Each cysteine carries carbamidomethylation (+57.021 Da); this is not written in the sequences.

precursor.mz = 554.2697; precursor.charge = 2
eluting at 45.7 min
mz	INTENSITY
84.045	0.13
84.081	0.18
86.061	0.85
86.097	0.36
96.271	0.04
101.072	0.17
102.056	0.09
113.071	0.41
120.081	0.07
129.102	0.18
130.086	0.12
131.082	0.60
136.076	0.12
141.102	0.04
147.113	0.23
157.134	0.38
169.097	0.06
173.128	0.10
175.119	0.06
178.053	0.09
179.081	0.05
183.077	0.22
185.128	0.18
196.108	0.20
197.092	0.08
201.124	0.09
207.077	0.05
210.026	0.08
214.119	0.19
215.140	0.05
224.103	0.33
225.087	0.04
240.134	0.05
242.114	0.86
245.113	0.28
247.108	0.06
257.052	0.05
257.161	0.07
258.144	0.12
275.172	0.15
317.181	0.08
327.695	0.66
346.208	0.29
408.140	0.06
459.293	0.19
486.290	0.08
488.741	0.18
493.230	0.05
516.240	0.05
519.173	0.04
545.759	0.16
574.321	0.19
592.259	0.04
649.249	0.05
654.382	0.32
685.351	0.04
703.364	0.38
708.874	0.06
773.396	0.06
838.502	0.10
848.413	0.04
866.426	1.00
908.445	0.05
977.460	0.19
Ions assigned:
mz,ion
84.05,immonium E-H2O
84.08,immonium K-NH3
86.10,immonium L/I
101.07,immonium Q
102.06,immonium E
129.10,y1-H2O
130.09,y1-NH3
147.11,y1
240.13,b2-H2O
257.16,y2-H2O
258.14,b2
275.17,y2
346.21,y3
459.29,y4
545.76,parent-NH3 2+
574.32,y5
649.25,b5
685.35,y6-H2O
703.36,y6
Peptide call: KEM[+15.9949]EDIAQK [99%]
Chemical formula: C45H78N12O18S; Intensity explained: 27%; Bonds covered: 7 of 8; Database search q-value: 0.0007; Stretches of unproven order: K1-E2

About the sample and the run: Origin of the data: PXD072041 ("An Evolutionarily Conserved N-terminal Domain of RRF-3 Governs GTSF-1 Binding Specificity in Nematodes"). The study covers Caenorhabditis briggsae and Pristionchus pacificus. Sample conditions: material: whole animals (gravid adults); genotype: wild type; treatment: IgG control (rabbit IgG); time: adult; extract: immunoprecipitation. The digest was prepared with trypsin. MS instrument: Q Exactive Plus | fragmentation: HCD.